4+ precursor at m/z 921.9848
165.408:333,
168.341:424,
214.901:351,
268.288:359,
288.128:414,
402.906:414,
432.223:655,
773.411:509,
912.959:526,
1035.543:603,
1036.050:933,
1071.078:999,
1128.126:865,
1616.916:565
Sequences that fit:
1. AMLQDM(ox)AVLTGGQVIAEEVGLKLENATLDLLGEAR, probability 35%
2. AM(ox)LQDMAVLTGGQVIAEEVGLKLENATLDLLGEAR, probability 25%
Too few site-determining ions to place the modification firmly.
Ions assigned for the leading candidate:
- 432.223: y4
- 773.411: y7
- 1035.543: y19 2+
- 1036.050: y19 2+ isotope
- 1071.078: y20 2+

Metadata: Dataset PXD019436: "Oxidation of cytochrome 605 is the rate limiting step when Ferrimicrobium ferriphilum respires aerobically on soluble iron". Material from Ferrimicrobium acidiphilum DSM 19497 was analysed. Recorded for this sample: strain: DSM 19497; material: cells. The digesting enzyme was trypsin. The fragmentation method was HCD, and the measurements were made on Orbitrap Fusion.